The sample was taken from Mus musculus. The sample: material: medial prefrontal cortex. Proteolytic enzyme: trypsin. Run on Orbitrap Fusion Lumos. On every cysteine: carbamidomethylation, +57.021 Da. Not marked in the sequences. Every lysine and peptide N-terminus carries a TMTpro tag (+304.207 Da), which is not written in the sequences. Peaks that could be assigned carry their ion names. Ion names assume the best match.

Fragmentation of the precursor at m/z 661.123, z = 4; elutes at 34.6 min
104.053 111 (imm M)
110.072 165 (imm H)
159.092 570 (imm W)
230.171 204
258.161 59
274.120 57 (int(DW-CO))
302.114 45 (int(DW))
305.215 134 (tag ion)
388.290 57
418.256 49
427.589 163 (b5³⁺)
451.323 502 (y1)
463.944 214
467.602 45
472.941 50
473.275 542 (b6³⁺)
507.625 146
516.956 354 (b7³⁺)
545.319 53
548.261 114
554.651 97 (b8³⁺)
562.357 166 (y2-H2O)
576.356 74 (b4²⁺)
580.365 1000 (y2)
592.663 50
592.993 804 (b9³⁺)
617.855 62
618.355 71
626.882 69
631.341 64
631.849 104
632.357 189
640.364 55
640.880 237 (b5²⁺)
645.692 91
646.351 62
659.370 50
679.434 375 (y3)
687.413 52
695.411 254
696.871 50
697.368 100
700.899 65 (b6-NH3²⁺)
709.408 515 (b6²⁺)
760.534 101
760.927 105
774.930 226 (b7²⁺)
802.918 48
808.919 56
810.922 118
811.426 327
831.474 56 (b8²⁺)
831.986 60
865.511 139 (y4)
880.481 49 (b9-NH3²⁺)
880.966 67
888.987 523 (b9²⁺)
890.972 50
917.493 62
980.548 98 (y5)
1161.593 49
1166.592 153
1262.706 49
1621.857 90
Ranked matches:
1. RKEEEHMIDWVEK - 99%
Modifications: only the fixed ones
Backbone bonds with an ion: 9 of 12
Observed mass: 2640.463 Da